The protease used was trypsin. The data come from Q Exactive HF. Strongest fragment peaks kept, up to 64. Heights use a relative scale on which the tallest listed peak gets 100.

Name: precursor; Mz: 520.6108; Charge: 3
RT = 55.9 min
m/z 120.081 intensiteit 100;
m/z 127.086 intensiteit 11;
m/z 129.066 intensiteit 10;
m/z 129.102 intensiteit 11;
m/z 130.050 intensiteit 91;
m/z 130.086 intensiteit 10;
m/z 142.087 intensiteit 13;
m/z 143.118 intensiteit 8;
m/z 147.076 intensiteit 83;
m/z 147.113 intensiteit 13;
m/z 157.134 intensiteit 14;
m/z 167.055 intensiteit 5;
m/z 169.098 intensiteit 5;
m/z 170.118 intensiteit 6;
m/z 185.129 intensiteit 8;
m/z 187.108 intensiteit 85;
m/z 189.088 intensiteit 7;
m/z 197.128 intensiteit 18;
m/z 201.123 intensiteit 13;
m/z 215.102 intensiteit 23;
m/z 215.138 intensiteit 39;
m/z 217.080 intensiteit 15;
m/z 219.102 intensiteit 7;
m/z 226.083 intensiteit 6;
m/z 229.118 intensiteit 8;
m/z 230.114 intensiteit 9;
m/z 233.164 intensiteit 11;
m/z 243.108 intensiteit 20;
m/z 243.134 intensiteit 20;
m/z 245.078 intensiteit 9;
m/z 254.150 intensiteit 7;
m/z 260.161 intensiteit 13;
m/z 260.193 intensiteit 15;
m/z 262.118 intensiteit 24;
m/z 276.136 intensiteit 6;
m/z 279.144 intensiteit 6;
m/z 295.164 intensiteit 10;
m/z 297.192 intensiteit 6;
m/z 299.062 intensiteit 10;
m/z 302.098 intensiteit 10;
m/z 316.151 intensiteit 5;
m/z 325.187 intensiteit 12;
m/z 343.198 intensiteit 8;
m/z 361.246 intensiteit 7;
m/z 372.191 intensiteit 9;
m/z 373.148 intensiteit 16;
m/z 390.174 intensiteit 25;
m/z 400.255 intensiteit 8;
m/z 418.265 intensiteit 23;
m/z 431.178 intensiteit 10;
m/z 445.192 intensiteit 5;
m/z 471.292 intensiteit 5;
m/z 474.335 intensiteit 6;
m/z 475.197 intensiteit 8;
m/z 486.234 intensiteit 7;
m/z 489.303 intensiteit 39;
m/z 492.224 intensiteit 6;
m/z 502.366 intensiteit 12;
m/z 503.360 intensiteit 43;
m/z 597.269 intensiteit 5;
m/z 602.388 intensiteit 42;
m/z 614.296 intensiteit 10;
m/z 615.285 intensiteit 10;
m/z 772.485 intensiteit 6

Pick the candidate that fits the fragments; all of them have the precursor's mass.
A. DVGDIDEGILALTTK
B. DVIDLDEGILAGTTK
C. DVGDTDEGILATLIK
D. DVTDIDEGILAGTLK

Select D (DVTDIDEGILAGTLK). b and y ions matched to peaks: 2 for A, 2 for B, 4 for C and 10 for D.

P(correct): 0.99
Peak assignments: y1-H2O+ (129.102) | y1-NH3+ (130.086) | y1+ (147.113) | a2+ (187.108) | y4-NH3++ (201.123) | b2+ (215.102) | int(AGT) (230.114) | y2+ (260.193) | int(DEG) (302.098) | b3+ (316.151) | int(LAGT) (343.198) | y3+ (361.246) | y4-H2O+ (400.255) | y4+ (418.265) | b4+ (431.178) | int(TDID) (445.192) | y5-H2O+ (471.292) | y5+ (489.303) | y6+ (602.388) | y8+ (772.485)